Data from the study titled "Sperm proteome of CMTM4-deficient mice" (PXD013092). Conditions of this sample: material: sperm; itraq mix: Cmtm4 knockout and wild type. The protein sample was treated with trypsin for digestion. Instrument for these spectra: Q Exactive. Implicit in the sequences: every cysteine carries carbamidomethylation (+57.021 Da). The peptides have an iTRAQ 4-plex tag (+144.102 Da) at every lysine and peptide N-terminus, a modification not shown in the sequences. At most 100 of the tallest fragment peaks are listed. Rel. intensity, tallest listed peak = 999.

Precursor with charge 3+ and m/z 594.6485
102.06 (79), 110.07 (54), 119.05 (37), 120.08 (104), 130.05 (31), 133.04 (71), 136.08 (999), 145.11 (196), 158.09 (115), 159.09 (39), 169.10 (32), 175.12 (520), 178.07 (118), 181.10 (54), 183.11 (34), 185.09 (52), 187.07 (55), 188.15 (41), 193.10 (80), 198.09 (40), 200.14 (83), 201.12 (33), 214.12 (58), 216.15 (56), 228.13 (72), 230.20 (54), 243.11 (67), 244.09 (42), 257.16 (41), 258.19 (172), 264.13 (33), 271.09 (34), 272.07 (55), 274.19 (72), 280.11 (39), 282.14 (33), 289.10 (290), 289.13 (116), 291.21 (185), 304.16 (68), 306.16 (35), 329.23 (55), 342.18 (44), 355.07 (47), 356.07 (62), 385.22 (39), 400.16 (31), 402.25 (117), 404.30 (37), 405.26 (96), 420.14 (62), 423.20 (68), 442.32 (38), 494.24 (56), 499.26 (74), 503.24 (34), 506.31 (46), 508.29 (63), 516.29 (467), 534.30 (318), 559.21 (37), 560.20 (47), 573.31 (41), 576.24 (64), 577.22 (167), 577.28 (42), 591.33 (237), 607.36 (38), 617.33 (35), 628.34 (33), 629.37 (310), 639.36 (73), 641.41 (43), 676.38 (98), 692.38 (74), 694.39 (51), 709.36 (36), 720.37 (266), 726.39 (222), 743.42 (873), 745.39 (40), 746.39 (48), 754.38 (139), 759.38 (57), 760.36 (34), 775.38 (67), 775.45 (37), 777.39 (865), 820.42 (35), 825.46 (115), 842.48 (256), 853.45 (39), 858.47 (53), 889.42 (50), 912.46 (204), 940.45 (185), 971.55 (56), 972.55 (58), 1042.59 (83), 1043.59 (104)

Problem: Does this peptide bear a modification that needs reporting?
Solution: No, nothing to report.

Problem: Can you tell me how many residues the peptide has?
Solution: Its length is 14 residues.

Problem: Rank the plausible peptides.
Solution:
1. IFEGEGYVNLNQVR, probability 99%

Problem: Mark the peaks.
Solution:
102.06: imm. E
120.08: imm. F
136.08: imm. Y
145.11: cleaved tag
158.09: y1-NH3
175.12: y1
187.07: internal-EG
200.14: internal-NL-CO
214.12: internal-VN
228.13: internal-NL
230.20: a1
243.11: internal-NQ
244.09: internal-GEG
257.16: y2-NH3
258.19: b1
274.19: y2
342.18: internal-NLN
385.22: y3-NH3
402.25: y3
405.26: b2
499.26: y4-NH3
506.31: a3
516.29: y4
534.30: b3
573.31: b4-H2O
591.33: b4
629.37: y5
692.38: a5
720.37: b5
726.39: y6-NH3
743.42: y6
759.38: b6-H2O
777.39: b6
825.46: y7-NH3
842.48: y7
912.46: a7
940.45: b7

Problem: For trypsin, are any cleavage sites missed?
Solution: No missed cleavages.

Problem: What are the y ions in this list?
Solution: y1, y2, y3, y4, y5, y6 and y7.

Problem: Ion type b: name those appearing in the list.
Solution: b1, b2, b3, b4, b5, b6 and b7.

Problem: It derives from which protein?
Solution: Cilia-and flagella-associated protein 96 (Cfap96, Q3U1D9), residues 69 to 82.